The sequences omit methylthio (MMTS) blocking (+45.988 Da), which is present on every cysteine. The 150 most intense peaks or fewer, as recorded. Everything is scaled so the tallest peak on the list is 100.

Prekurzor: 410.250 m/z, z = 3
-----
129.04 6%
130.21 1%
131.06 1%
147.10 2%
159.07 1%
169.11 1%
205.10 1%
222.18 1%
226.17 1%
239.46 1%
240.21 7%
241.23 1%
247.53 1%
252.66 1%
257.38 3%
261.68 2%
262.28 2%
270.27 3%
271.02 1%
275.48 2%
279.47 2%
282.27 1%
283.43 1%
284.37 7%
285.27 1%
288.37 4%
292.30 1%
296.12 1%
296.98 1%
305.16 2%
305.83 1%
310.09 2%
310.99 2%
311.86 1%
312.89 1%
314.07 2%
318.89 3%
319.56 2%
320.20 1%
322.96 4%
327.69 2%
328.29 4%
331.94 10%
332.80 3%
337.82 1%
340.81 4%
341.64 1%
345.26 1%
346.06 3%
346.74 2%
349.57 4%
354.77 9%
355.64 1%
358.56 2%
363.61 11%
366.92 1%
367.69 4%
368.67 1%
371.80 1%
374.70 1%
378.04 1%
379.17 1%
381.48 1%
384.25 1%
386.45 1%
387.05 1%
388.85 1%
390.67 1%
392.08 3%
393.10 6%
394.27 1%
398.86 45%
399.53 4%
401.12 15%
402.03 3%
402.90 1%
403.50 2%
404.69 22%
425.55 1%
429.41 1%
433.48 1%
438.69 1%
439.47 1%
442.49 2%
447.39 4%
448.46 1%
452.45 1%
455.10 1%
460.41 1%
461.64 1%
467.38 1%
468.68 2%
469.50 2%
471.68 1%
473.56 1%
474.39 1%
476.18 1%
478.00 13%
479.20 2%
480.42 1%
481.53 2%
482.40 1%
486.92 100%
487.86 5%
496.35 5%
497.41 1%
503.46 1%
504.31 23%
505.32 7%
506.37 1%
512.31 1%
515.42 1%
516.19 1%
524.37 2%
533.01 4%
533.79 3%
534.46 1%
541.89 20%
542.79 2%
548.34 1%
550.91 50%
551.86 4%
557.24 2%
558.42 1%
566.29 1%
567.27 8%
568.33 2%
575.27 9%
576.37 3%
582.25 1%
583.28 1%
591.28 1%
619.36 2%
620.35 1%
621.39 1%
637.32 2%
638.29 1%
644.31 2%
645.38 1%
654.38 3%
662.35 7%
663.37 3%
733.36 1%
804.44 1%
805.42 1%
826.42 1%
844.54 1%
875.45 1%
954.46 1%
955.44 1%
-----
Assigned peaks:
147.10,y1+
284.37,b6++
288.37,y6++
327.69,b7++
331.94,y7++
363.61,b8++
447.39,y4+
448.46,y4+ M+1
478.00,b11++ or y11-H2O++
486.92,y11++
496.35,b5+
497.41,b5+ M+1
504.31,y5+
505.32,y5+ M+1
541.89,b12++ or y12-H2O++
550.91,y12++
567.27,b6+
568.33,b6+ M+1
575.27,y6+
576.37,y6+ M+1
654.38,b7+
662.35,y7+
663.37,y7+ M+1
Interpretation: KKPAAASAGTAKK
Conf.: near certain
Could also be: -
Mods: none
Chemical formula: C53H97N17O16
Calculated monoisotopic mass: 1227.7299 Da
Intensity explained: 51%
Backbone bonds with an ion: 8 of 12
Source protein: Large ribosomal subunit protein eL22 (BEMITA_LOCUS810, A0A9N9ZZU3)
Organism: Bemisia tabaci
Neutral mass: 1227.728 Da

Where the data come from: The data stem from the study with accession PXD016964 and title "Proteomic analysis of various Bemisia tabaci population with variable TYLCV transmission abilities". The material is from Bemisia tabaci. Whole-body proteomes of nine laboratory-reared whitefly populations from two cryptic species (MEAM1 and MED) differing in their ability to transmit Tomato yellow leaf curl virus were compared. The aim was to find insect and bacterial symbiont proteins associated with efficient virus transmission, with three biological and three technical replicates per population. Enzyme: trypsin. Recorded on LTQ Orbitrap Velos. The fragment scans are low resolution (about ±0.5 m/z).